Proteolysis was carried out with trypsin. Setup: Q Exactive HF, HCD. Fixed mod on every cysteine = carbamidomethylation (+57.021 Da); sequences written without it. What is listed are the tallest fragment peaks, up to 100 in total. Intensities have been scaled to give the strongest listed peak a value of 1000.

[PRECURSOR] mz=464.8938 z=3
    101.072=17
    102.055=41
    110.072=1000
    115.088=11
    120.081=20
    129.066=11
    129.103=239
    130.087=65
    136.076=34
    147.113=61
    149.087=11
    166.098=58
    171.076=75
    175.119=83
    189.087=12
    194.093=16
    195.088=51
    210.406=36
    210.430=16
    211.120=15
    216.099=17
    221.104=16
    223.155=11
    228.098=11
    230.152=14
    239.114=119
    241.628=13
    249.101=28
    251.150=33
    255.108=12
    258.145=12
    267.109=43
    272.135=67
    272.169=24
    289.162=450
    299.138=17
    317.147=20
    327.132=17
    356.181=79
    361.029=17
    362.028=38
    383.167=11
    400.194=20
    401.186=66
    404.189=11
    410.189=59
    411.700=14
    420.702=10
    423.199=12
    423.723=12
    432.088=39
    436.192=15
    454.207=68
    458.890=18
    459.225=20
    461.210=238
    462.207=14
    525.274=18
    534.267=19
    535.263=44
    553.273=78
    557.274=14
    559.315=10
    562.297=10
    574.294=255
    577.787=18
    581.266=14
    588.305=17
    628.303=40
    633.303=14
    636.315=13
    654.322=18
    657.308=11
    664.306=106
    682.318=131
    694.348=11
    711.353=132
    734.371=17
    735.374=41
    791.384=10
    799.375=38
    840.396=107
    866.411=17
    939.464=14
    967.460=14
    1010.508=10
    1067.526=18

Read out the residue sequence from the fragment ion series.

The precursor sits at m/z 464.8938 with charge 3+, so the neutral mass is 1391.660 Da.

y ions read from the C-terminal end; the starting point is water plus a proton (19.018):
y1 175.119: +156.101 = R
y2 289.162: +114.043 = N
y3 404.189: +115.027 = D
y4 461.210: +57.021 = G
y5 574.294: +113.084 = L/I
y6 711.353: +137.059 = H
y7 840.396: +129.043 = E
y8 939.464: +99.068 = V
y9 1010.508: +71.044 = A
y10 1067.526: +57.018 = G
Whole peptide (MH+) minus the last y ion: 325.14 = an unassigned stretch

From the N-terminus, the b series, with one proton (1.007) as its origin:
b2 239.114: +238.107 = perhaps H + T (order unknown)
b4 383.167: +144.053 = perhaps G + S (order unknown)
b5 454.207: +71.040 = A
b6 553.273: +99.066 = V
b7 682.318: +129.045 = E

The complement of y 1067.526 lies 87.03 from b 239.114: S

So far the sequence reads <gap 238.107>SGAVEHLGDNR, with masses in place of the unread parts. Mass does not tell L from I, so L stands for either.

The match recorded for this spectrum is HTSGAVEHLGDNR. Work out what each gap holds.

HT accounts for the 238.107 gap (calc. 238.107).
Its calculated mass is 1391.654 Da, and the precursor gives 1391.660.

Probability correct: 99%
Labelled peaks:
175.119	y1
289.162	y2
404.189	y3
461.210	y4
574.294	y5
711.353	y6
356.181	y6++
840.396	y7
420.702	y7++
939.464	y8
1010.508	y9
1067.526	y10
534.267	y10++
577.787	y11++
628.303	y12++
239.114	b2
383.167	b4
454.207	b5
553.273	b6
682.318	b7
410.189	b8++
272.135	y2-NH3
411.700	y7-H2O++
221.104	b2-H2O
436.192	b5-H2O
535.263	b6-H2O
664.306	b7-H2O
401.186	b8-H2O++
211.120	a2
654.322	a7
458.890	precursor-H2O+++
101.072	GA-CO internal
129.066	GA internal
171.076	TS-H2O internal
189.087	TS internal
216.099	SGA internal
223.155	HL-CO internal
249.101	EH-H2O internal
251.150	HL internal
267.109	EH internal
317.147	TSGA internal
423.199	HLGD internal
102.055	Imm-E
110.072	Imm-H
459.225	precursor-H2O+++ isotope